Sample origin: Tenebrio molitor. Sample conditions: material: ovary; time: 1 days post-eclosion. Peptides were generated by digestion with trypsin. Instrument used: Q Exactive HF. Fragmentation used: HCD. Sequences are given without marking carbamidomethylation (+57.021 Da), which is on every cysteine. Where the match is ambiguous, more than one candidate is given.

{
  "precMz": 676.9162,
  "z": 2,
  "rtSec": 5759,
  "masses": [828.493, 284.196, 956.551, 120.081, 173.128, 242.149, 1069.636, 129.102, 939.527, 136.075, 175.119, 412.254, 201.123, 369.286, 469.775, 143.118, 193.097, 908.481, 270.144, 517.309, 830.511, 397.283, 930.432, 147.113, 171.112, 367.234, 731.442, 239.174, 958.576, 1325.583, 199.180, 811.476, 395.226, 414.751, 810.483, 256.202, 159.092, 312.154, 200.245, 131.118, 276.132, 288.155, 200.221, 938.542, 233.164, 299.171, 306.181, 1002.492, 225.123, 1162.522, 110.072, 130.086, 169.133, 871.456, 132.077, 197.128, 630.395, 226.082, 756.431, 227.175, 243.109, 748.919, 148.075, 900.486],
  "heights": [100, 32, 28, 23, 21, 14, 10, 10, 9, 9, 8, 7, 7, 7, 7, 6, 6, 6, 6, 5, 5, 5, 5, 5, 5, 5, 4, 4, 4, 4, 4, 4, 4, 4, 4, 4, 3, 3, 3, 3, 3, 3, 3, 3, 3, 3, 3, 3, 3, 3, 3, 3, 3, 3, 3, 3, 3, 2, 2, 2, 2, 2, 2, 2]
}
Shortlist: {"LGIIQPTLTQIR": "very strong"}
Mods: none | Chemical formula: C61H109N17O17 | Monoisotopic mass: 1351.8187 Da | Precursor error: -0.7 ppm | Intensity explained: 58% | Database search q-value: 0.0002 | Protein: Protein-L-isoaspartate(D-aspartate) O-methyltransferase (GEV33_011710, A0A8J6HA86) | Position in protein: 64-75 | Taxon: Tenebrio molitor | Neutral mass: 1351.818 Da | Order taken from the database: L1-G2, T9-I11
Fragment ions: a2 at 143.118 | b2 at 171.112 | y1 at 175.119 | internal II-CO at 199.180 | internal II at 227.175 | internal IQ at 242.149 | a3 at 256.202 | b3 at 284.196 | a4 at 369.286 | b4 at 397.283 | internal GIIQ at 412.254 | y7++ at 414.751 | y8-H2O++ at 469.775 | y4 at 517.309 | y5 at 630.395 | y6 at 731.442 | y7-H2O at 810.483 | y7-NH3 at 811.476 | y7 at 828.493 | y8-H2O at 938.542 | y8-NH3 at 939.527 | y8 at 956.551 | y9 at 1069.636